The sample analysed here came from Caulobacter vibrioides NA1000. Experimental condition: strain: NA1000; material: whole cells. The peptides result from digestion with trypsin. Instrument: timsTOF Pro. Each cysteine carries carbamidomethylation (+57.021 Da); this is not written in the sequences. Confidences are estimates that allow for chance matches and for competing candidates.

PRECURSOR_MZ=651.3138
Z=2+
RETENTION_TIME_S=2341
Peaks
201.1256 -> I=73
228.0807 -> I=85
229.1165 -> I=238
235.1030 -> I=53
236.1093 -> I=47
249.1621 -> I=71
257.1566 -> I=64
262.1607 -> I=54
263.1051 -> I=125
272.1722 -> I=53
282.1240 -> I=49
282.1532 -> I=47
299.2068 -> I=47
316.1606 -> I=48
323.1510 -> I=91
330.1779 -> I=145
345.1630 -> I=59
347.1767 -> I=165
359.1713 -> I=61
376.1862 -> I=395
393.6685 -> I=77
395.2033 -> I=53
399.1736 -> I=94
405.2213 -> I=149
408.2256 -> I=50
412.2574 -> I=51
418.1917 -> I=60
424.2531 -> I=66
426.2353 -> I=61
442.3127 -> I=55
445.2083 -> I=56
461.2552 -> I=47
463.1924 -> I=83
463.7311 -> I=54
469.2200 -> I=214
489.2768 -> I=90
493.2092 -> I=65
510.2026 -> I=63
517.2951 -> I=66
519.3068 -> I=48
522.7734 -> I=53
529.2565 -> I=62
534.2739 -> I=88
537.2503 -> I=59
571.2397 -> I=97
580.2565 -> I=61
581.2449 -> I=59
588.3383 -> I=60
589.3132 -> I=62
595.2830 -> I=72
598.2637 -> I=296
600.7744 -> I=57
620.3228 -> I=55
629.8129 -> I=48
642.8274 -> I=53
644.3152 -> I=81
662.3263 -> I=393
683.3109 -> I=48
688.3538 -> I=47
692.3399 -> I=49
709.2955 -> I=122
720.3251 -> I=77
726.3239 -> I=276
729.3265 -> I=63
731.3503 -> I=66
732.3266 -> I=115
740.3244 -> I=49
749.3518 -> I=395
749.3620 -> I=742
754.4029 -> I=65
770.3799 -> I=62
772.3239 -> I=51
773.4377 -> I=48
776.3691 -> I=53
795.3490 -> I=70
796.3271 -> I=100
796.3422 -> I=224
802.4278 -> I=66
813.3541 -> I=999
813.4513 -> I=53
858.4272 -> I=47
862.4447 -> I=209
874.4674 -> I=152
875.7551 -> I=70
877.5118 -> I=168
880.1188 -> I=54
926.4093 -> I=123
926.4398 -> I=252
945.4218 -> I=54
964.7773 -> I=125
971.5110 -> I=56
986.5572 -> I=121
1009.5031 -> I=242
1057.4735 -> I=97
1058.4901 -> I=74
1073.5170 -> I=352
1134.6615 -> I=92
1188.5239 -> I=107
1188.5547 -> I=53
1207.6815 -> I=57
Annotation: {"469.2200": "y3 +FM(+15.99)R", "598.2637": "y4 +E", "726.3239": "y5 +Q", "813.3541": "y6 +S", "926.4398": "y7 +L", "463.7311": "y7++", "1073.5170": "y8 +F", "537.2503": "y8++", "1188.5239": "y9 +D", "229.1165": "b2 +LD", "376.1862": "b3 +F", "489.2768": "b4 +L", "405.2213": "y3-CH4SO", "580.2565": "y4-H2O", "581.2449": "y4-NH3", "662.3263": "y5-CH4SO", "709.2955": "y5-NH3", "749.3518": "y6-CH4SO", "795.3490": "y6-H2O", "796.3271": "y6-NH3", "862.4447": "y7-CH4SO", "1009.5031": "y8-CH4SO", "201.1256": "a2"}
Ranking:
1) LDFLSQEFM(+15.99)R (0.99)
PTMs: oxidation on M9
Theoretical neutral mass: 1300.6122 Da
Share of listed intensity explained: 45%
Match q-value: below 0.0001
From protein: YicC-family protein (CCNA_01752, A0A0H3C858)
Measured neutral mass: 1300.613 Da